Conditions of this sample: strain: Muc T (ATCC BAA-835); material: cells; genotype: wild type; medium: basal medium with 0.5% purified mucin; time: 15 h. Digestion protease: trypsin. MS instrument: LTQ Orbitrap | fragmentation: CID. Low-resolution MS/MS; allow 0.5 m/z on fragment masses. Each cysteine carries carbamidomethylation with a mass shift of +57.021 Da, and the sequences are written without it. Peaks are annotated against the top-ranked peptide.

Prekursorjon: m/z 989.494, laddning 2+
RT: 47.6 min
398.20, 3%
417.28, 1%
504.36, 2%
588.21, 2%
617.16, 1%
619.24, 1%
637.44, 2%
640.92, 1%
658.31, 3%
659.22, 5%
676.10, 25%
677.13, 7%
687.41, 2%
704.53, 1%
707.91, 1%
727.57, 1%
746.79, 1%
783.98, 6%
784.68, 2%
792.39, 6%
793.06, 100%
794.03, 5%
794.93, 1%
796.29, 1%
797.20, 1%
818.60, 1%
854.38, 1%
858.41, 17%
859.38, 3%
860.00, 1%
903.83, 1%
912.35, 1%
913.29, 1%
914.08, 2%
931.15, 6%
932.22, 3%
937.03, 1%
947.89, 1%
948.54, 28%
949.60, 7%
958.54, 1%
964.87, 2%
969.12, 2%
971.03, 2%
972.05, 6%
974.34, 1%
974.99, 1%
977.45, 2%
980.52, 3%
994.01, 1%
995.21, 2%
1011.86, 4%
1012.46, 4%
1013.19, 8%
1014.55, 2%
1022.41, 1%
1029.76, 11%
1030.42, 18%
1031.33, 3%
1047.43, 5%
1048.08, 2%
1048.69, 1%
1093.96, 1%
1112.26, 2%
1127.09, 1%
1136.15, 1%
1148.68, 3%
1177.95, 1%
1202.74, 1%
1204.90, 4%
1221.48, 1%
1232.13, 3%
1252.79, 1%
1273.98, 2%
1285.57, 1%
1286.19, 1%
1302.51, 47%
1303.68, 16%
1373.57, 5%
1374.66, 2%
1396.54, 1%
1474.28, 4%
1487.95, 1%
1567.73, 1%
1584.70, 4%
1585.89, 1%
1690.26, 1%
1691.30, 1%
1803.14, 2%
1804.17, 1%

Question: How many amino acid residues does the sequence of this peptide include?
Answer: 18 residues long.

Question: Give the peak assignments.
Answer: 948.54 -> y8, 1047.43 -> y9, 1302.51 -> y12, 1373.57 -> y13, 1584.70 -> y15, 793.06 -> y15++, 858.41 -> y16++, 676.10 -> b6, 931.15 -> b9, 659.22 -> b6-NH3, 1013.19 -> b10-NH3, 1030.42 -> y9-NH3 or b10, 980.52 -> parent-H2O++, 677.13 -> b6 isotope, 932.22 -> b9 isotope, 949.60 -> y8 isotope, 1303.68 -> y12 isotope, 1374.66 -> y13 isotope, 1585.89 -> y15 isotope

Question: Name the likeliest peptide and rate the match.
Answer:
#1 DFMPNAPGTVPFSLSELR (99%)

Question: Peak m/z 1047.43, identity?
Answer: The peak at m/z 1047.43 is y9: the last 9 residues (VPFSLSELR), charge 1+.